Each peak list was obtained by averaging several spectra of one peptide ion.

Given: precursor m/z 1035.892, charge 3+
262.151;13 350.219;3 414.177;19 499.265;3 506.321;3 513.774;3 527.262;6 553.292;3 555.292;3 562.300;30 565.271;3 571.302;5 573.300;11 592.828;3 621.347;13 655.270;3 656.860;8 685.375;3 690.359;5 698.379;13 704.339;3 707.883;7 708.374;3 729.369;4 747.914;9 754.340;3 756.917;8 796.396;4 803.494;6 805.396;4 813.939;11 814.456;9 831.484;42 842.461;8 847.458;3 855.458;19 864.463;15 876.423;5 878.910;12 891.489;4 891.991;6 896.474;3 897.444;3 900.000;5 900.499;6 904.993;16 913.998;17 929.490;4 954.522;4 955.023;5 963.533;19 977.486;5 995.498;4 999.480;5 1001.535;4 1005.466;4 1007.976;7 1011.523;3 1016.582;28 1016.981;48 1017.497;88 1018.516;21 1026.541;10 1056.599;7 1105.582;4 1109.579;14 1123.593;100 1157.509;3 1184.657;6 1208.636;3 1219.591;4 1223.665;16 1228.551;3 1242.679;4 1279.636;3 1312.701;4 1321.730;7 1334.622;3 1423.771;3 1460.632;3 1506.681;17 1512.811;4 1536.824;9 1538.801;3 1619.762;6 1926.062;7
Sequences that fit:
1) LVHRDPLPGAQQTVNTVVPPSLSAHC[+57.0215]LK[+71.0371] (good, 90%)
Theoretical neutral mass: 3104.6553 Da
Matched intensity: 28%
Protein's organism: Escherichia coli
Residues whose order the peaks leave open: L1-H3, P6-L7, P8-A10, T13-V14, P19-K28
Interpreted peaks: 831.484 = b7, 855.458 = b16-18^2, 963.533 = b18^2, 913.998 = b17^2, 904.993 = b17-18^2, 864.463 = b16^2, 621.347 = b5, 698.379 = b13-18^2, 813.939 = b15^2, 814.456 = b7-17, 747.914 = b14-18^2, 756.917 = b14^2, 656.860 = b12^2, 1926.062 = b18, 1056.599 = b10, 1184.657 = b11, 803.494 = a7, 955.023 = b18-17^2, 1312.701 = b12, 954.522 = b18-18^2, 592.828 = b11^2, 350.219 = b3, 553.292 = PPSLSA internal, 506.321 = b4

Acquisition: In terms of species, the sample is from Escherichia coli. The data were collected using HCD fragmentation.